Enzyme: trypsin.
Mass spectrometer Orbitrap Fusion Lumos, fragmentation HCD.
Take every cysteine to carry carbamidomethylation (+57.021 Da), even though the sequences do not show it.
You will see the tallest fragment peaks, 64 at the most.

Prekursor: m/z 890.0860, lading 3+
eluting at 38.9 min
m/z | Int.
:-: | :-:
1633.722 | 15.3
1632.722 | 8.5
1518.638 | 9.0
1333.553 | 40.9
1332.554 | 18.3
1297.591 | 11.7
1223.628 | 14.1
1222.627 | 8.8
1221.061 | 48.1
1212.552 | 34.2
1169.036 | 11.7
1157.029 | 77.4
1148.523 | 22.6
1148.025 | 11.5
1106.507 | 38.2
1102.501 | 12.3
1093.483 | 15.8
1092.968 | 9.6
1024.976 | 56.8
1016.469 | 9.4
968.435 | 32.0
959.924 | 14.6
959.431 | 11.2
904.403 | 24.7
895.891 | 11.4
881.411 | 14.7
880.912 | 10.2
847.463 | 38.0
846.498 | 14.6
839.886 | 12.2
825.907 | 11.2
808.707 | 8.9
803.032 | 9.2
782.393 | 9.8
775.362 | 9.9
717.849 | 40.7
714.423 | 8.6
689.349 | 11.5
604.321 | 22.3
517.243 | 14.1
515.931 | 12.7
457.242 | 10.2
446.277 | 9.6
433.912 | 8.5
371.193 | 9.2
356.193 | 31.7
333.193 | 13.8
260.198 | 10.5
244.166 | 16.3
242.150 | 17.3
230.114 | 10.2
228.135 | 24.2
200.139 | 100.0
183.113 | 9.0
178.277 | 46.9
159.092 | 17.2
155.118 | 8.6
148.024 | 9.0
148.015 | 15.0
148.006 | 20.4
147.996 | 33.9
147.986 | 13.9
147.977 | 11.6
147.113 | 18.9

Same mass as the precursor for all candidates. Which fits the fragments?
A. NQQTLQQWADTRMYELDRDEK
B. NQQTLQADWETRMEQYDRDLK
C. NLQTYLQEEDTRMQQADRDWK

C

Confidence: 99%
Interpreted peaks: 147.11 (y1) | 333.19 (y2) | 604.32 (y4) | 717.85 (y11++) | 775.36 (y12++) | 839.89 (y13++) | 904.40 (y14++) | 968.44 (y15++) | 1024.98 (y16++) | 1106.51 (y17++) | 1157.03 (y18++) | 1221.06 (y19++) | 228.14 (b2) | 356.19 (b3) | 457.24 (b4) | 895.89 (y14-NH3++) | 959.43 (y15-H2O++) | 959.92 (y15-NH3++) | 1016.47 (y16-NH3++) | 1148.03 (y18-H2O++) | 1148.52 (y18-NH3++) | 1212.55 (y19-NH3++) | 1102.50 (b9-NH3) | 200.14 (a2) | 230.11 (internal QT) | 242.15 (internal LQ) | 371.19 (internal LQE) | 159.09 (immonium W)